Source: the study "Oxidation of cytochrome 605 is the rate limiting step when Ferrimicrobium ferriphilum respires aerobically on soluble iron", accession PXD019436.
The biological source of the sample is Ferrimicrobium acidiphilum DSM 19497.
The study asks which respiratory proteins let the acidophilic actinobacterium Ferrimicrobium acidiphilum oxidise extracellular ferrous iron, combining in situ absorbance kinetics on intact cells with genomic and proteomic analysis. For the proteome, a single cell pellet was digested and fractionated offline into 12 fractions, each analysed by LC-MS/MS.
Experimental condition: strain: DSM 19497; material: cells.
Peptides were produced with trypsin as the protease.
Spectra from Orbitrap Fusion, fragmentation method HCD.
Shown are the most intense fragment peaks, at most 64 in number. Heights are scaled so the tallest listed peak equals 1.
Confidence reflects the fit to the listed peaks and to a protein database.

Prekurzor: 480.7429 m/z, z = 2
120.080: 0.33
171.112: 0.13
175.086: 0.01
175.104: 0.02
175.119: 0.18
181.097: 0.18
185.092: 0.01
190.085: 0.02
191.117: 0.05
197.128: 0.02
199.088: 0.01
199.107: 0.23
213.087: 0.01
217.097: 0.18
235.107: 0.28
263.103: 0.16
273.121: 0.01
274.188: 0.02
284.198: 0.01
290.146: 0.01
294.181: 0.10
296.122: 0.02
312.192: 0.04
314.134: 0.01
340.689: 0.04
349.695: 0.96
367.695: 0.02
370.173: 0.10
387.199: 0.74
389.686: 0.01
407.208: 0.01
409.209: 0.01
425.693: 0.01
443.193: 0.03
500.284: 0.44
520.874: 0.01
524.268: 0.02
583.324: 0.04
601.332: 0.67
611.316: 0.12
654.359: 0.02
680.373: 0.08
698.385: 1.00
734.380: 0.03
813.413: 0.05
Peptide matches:
1. FDPTIPDR (very strong, 99%)
Mods: none
Calculated mass: 959.4712 Da
Explained intensity: 91%
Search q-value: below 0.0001
Neutral mass: 959.471 Da
Fragment annotation:
m/z 175.119: y1
m/z 290.146: y2
m/z 387.199: y3
m/z 500.284: y4
m/z 601.332: y5
m/z 698.385: y6
m/z 349.695: y6²⁺
m/z 813.413: y7
m/z 407.208: y7²⁺
m/z 263.103: b2
m/z 273.121: y2-NH3
m/z 370.173: y3-NH3
m/z 583.324: y5-H2O
m/z 680.373: y6-H2O
m/z 340.689: y6-H2O²⁺
m/z 443.193: b4-H2O
m/z 235.107: a2
m/z 171.112: PT-CO internal
m/z 181.097: PT-H2O internal
m/z 185.092: DP-CO internal
m/z 199.107: PT internal
m/z 213.087: DP internal
m/z 294.181: PTI-H2O internal
m/z 296.122: DPT-H2O internal
m/z 312.192: PTI internal
m/z 314.134: DPT internal
m/z 524.268: PTIPD internal
m/z 120.080: immonium F